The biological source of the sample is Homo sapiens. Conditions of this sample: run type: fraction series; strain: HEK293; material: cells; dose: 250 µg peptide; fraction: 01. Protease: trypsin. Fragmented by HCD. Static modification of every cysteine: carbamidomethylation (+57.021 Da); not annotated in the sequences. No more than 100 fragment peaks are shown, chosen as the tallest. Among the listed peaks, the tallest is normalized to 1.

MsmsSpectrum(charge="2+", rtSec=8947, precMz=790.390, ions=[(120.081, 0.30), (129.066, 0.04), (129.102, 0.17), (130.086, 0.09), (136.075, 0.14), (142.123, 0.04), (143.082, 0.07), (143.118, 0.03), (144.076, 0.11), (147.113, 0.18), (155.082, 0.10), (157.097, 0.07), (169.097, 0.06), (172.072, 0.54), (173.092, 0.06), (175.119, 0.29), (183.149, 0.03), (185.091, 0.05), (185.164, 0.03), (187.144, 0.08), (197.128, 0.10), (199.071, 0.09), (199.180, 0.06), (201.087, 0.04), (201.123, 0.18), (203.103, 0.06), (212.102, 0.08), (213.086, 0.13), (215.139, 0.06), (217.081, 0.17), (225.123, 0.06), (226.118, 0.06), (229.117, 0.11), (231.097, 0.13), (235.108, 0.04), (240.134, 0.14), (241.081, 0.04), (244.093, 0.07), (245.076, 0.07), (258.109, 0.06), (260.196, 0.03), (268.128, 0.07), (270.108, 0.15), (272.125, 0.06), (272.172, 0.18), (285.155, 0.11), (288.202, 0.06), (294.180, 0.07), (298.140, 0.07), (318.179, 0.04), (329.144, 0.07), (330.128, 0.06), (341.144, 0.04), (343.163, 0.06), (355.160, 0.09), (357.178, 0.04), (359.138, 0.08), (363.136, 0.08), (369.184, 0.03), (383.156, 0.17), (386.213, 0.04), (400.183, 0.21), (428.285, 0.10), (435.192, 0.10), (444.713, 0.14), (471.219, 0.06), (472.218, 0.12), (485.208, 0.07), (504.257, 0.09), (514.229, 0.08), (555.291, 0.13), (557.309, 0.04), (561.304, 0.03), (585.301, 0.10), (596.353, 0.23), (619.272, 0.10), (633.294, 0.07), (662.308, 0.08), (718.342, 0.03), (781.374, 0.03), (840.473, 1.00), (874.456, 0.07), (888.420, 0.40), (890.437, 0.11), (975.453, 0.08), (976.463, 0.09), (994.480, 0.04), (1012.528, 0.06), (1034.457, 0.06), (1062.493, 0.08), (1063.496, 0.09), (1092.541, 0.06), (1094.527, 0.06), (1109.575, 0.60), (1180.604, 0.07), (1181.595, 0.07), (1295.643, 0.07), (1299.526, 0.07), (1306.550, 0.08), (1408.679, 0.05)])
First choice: (carb)-QIDAPGDPFPLNPR (confidence 99%)
Mods: carbamylation on the N-terminus; Chemical formula: C70H106N20O22; Calculated mass: 1578.7791 Da; Backbone bonds with an ion: 10 of 13
Interpreted peaks:
ion	m/z
immonium F	120.081
a1	144.076
internal PG	155.082
internal AP	169.097
b1	172.072
y1	175.119
internal DP-CO	185.091
internal ID-CO	201.123
internal NP	212.102
internal DP	213.086
internal APG	226.118
internal ID	229.117
b2-NH3	268.128
internal PGD	270.108
y2	272.172
b2	285.155
internal DAPG	341.144
y3-NH3	369.184
b3-NH3	383.156
y3	386.213
b3	400.183
b4	471.219
internal PGDPF	514.229
y10++	555.291
y5	596.353
y7	840.473
y9	1012.528
y10-NH3	1092.541
y10	1109.575
y11	1180.604
y12	1295.643